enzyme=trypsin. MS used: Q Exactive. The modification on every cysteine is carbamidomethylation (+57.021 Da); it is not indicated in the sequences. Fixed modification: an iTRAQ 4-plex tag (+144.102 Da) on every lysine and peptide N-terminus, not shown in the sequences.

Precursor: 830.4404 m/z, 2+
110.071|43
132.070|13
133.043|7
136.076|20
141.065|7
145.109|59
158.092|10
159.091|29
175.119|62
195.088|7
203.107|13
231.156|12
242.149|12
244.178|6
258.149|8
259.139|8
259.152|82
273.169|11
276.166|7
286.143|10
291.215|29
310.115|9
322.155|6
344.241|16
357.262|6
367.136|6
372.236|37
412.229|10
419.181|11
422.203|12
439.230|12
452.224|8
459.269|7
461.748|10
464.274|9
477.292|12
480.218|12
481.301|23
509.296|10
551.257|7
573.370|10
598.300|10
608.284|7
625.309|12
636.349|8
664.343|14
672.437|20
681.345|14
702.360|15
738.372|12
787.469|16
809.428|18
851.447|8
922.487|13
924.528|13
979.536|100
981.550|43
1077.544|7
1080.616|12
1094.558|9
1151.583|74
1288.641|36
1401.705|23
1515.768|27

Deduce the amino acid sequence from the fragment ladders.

Neutral mass 1658.866 Da (precursor m/z 830.4404, 2+).

Beginning at water plus a proton (19.018), read the y ions from the C-terminus:
y1 175.119: +156.101 = R
y2 276.166: +101.047 = T
y3 439.230: +163.064 = Y
y4 625.309: +186.079 = W
y6 809.428: +184.119 = possibly A + L/I (order not shown)
y8 979.536: +170.108 = possibly A + V, or G + L/I (order not shown)
y9 1094.558: +115.022 = D
y10 1151.583: +57.025 = G
y11 1288.641: +137.058 = H
Difference between MH+ and the last y ion: 371.23 = possibly A + R, or L/I + N, or Q + V, after taking off the terminal +144.10 (order not shown)

Series: b; read from: N-terminus; start: a proton (1.007):
b1 259.152: +258.145 = N with the terminal +144.10
b2 372.236: +113.084 = L/I
b3 509.296: +137.060 = H
b5 681.345: +172.049 = possibly D + G (order not shown)
b6 738.372: +57.027 = G
b7 851.447: +113.075 = L/I
b8 922.487: +71.040 = A

Between the cleavages of b 922.487 and y 625.309, by the precursor mass: 113.08 = L/I

Record: peptide NLHGDGIALWYTR, matched; mass 1658.865 Da, calculated. These steps cannot tell L from I.

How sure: 99%
Assigned peaks:
* 979.536 = y8
* 259.152 = b1
* 1151.583 = y10
* 175.119 = y1
* 145.109 = tag ion
* 110.071 = H immonium
* 372.236 = b2
* 1288.641 = y11
* 159.091 = W immonium
* 481.301 = a3
* 136.076 = Y immonium
* 809.428 = y6
* 344.241 = a2
* 681.345 = b5
* 922.487 = b8
* 242.149 = internal GIA
* 231.156 = a1
* 738.372 = b6
* 422.203 = y3-NH3
* 439.230 = y3
* 625.309 = y4
* 509.296 = b3
* 158.092 = y1-NH3
* 461.748 = b8^2
* 310.115 = internal HGD
* 1094.558 = y9
* 851.447 = b7
* 259.139 = y2-NH3
* 608.284 = y4-NH3
* 195.088 = internal HG
* 1077.544 = y9-NH3
* 276.166 = y2
* 367.136 = internal HGDG